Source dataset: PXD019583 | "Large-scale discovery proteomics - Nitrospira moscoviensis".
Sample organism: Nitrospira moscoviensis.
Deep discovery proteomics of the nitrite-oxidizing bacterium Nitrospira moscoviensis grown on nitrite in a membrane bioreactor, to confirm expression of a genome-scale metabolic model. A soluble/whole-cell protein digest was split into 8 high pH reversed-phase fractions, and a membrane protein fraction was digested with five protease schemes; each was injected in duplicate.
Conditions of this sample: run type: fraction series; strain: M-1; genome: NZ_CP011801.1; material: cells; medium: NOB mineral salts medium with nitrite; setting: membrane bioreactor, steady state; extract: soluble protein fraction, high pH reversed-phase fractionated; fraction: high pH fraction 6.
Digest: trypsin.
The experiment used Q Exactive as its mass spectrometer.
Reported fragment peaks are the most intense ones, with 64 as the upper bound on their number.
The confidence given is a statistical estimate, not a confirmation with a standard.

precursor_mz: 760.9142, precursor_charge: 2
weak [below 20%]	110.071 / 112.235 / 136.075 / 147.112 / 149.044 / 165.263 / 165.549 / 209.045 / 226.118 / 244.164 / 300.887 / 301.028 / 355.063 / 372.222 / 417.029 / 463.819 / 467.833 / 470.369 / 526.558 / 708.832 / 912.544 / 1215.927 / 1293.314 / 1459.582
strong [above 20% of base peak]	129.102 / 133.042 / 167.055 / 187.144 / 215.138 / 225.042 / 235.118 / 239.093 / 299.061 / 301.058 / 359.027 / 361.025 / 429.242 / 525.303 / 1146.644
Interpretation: TIC[Carbamidomethyl]PHSVIAIGPQK (99%)
PTMs: carbamidomethylation on C3
Monoisotopic mass: 1519.8181 Da
Share of listed intensity explained: 33%
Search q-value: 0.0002
Protein's organism: Nitrospira moscoviensis
Peak assignments: {"imm(C(cam))": 133.04, "y4": 429.24, "a2": 187.14, "y11": 1146.64, "b2": 215.14, "y1-H2O": 129.10, "y10²⁺": 525.30, "imm(H)": 110.07, "y3": 372.22, "y9": 912.54, "y1": 147.11}